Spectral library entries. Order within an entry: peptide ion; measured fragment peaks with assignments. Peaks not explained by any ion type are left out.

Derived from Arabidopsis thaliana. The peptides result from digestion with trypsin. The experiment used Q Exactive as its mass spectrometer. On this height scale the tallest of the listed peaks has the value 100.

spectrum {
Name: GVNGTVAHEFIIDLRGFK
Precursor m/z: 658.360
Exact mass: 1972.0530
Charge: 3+
Ion m/z & Relative intensity (%) & Ion \\
424.762 & 5.8 & y7 2+ \\
620.386 & 42.2 & y5 \\
687.879 & 33.8 & y11 2+ \\
723.405 & 30.4 & y12 2+ \\
735.418 & 32.7 & y6 \\
823.451 & 17.0 & y14 2+ \\
843.462 & 9.9 & y15-NH3 2+ \\
848.500 & 33.3 & y7 \\
851.977 & 47.4 & y15 2+ \\
900.481 & 41.5 & y16-NH3 2+ \\
908.996 & 100.0 & y16 2+ \\
961.599 & 10.3 & y8 \\
1108.646 & 49.3 & y9 \\
1237.711 & 54.5 & y10 \\
1374.763 & 35.6 & y11 \\
}
Assignment confidence: firm, 99%